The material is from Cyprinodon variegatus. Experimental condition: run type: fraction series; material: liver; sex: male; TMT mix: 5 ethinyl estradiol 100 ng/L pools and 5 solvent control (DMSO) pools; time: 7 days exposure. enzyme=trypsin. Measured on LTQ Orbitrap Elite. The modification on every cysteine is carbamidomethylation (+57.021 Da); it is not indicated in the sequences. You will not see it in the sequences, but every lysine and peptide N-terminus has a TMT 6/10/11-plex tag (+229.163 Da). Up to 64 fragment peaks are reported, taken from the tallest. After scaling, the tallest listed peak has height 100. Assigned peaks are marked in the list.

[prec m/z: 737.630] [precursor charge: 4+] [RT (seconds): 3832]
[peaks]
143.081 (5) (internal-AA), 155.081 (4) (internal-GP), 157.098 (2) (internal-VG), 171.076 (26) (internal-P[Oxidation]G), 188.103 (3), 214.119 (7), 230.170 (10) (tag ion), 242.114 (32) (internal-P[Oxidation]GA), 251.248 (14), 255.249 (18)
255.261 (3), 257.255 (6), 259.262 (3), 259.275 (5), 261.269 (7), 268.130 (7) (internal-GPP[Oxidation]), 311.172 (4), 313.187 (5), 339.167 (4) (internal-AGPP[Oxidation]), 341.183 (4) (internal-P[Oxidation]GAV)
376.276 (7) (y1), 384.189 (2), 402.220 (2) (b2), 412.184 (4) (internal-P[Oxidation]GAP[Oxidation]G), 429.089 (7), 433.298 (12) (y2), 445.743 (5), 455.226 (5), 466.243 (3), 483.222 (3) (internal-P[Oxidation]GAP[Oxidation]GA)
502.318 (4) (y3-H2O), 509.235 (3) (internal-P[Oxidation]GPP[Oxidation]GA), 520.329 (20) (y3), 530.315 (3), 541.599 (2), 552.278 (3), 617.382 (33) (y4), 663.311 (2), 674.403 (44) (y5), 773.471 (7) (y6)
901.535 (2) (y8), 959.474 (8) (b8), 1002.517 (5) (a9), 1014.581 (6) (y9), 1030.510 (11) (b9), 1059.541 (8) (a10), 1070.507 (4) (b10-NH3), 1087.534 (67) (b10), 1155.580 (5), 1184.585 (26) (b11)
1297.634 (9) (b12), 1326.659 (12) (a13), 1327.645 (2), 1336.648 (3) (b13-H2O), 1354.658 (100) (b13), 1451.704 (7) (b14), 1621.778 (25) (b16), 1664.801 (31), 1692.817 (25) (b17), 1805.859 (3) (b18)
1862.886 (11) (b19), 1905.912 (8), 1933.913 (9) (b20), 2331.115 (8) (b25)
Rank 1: GDRGESGAAGPP[Oxidation]GPP[Oxidation]GAP[Oxidation]GAP[Oxidation]GAVGPSGK [70%]; alternatively other [30%]
Neutral mass: 2946.491 Da